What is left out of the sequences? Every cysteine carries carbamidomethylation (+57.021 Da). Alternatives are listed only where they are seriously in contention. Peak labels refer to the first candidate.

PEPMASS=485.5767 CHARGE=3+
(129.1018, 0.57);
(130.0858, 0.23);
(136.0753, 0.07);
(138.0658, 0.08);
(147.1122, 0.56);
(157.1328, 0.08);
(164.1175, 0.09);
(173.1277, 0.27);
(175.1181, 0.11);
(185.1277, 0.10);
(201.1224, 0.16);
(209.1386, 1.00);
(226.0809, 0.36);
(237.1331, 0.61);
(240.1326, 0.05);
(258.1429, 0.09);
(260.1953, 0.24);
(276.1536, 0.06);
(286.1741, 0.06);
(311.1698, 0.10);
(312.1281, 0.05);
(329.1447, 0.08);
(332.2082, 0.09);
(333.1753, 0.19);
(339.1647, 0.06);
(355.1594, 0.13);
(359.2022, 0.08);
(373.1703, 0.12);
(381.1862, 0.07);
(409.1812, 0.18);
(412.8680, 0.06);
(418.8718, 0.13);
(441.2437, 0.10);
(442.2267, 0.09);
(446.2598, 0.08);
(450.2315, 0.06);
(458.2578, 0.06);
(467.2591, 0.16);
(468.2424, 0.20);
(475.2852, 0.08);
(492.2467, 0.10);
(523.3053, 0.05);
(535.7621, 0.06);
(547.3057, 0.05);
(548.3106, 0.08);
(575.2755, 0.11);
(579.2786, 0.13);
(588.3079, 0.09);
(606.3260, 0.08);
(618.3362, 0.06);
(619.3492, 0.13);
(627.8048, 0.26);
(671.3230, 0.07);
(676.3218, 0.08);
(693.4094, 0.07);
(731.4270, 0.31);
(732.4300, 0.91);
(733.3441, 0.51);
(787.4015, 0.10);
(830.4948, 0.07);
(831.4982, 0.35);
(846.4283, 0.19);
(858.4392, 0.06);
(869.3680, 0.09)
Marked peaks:
* 173.1277 = a2
* 175.1181 = y1
* 201.1224 = b2
* 359.2022 = y3
* 418.8718 = y12+++
* 492.2467 = y9++
* 535.7621 = y10++
* 575.2755 = y5
* 579.2786 = y11++
* 627.8048 = y12++
* 671.3230 = y13++
* 676.3218 = y6
* 733.3441 = y7
* 846.4283 = y8
Best match: LSPSSHIGTSESPR (near certain)
Formula: C60H99N19O23 | Monoisotopic mass: 1453.7161 Da | Precursor mass error: -5.4 ppm | Bonds covered: 11 of 13 | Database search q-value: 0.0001 | Source protein: Proline rich 33 (Prr33, A0A571BD03) | Organism: Mus musculus | Order not fixed by the main ion series: S10-E11, S12-P13
Probable second peptide in the scan: HVLATLGEK, charge 2, m/z 484.28; its peaks: y1 147.1122, b2 237.1331, y2 276.1536, y3 333.1753, y4 446.2598, y5 547.3057, y7 731.4270, y8 830.4948

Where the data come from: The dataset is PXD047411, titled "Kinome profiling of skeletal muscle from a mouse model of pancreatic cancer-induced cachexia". Organism(s): Mus musculus. The study examines how pancreatic cancer-induced cachexia changes the active kinome of skeletal muscle. Mice received orthotopic pancreatic cancer cells or a sham surgery. Quadriceps muscle was collected when tumour-bearing mice showed cachexia and was profiled by kinase inhibitor bead enrichment and LC-MS/MS. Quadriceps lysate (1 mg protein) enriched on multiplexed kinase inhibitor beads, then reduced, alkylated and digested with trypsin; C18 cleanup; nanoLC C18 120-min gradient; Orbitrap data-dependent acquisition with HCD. Sample details: strain: C57BL/6J; material: quadriceps muscle; extract: multiplexed kinase inhibitor bead enrichment. The digesting enzyme was trypsin. Data were collected with HCD fragmentation on Q Exactive HF.